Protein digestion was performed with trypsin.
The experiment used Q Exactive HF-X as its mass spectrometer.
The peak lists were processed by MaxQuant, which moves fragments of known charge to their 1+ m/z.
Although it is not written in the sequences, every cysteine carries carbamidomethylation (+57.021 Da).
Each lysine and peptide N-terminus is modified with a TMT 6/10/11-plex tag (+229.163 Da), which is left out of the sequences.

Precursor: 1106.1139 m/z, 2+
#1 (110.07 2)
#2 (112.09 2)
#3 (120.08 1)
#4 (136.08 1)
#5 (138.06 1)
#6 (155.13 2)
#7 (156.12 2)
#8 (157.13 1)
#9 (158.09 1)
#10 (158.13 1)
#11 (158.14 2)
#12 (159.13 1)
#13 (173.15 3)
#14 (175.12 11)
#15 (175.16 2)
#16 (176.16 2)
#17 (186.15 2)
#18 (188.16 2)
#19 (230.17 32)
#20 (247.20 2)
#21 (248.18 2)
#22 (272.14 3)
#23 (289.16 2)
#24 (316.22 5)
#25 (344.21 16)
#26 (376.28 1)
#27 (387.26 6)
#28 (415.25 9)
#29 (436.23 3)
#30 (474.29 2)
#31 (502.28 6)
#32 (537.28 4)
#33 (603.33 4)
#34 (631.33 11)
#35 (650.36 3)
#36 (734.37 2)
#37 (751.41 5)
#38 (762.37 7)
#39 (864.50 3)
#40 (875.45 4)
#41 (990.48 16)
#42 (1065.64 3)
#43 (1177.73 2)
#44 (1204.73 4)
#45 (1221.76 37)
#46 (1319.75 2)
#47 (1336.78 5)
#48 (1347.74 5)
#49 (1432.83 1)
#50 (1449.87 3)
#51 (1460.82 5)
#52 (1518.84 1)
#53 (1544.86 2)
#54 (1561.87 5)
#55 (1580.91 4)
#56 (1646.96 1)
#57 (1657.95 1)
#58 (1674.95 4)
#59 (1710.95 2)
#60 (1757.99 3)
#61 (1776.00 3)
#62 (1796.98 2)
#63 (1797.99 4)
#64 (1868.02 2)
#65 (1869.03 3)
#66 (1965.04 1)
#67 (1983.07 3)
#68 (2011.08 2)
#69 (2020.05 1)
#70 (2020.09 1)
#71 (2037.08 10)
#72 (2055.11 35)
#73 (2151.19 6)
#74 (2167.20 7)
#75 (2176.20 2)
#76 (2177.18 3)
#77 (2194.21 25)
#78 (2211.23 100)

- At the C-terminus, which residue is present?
  R, that is, arginine.

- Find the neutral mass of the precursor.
  2210.213 Da, which is the difference m/z − 1.00728 multiplied by 2.

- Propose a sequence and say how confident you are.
  NASEMIDKLTLTFNR (confidence 0.99)

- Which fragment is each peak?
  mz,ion
175.12,y1+
289.16,y2+
436.23,y3+
537.28,y4+
650.36,y5+
751.41,y6+
864.50,y7+
1221.76,y8+
1336.78,y9+
1449.87,y10+
1580.91,y11+
1796.98,y13+
1868.02,y14+
344.21,b1+
415.25,b2+
502.28,b3+
631.33,b4+
762.37,b5+
875.45,b6+
990.48,b7+
1347.74,b8+
1460.82,b9+
1561.87,b10+
1674.95,b11+
1776.00,b12+
158.09,y1-NH3+
272.14,y2-NH3+
1204.73,y8-NH3+
1319.75,y9-NH3+
1432.83,y10-NH3+
1757.99,b12-H2O+
2020.09,b14-NH3+
316.22,a1+
387.26,a2+
474.29,a3+
603.33,a4+
734.37,a5+
1646.96,a11+
2211.23,parent+
112.09,Imm-R-NH3
120.08,Imm-F
230.17,cleaved tag
1869.03,y14+ M+1

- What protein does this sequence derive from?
  ATP synthase F(1) complex subunit gamma, mitochondrial (ATP5F1C, P36542), residues 263 to 277.

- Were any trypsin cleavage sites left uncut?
  The peptide has 1, after K8.

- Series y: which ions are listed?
  y1, y2, y3, y4, y5, y6, y7, y8, y9, y10, y11, y13 and y14.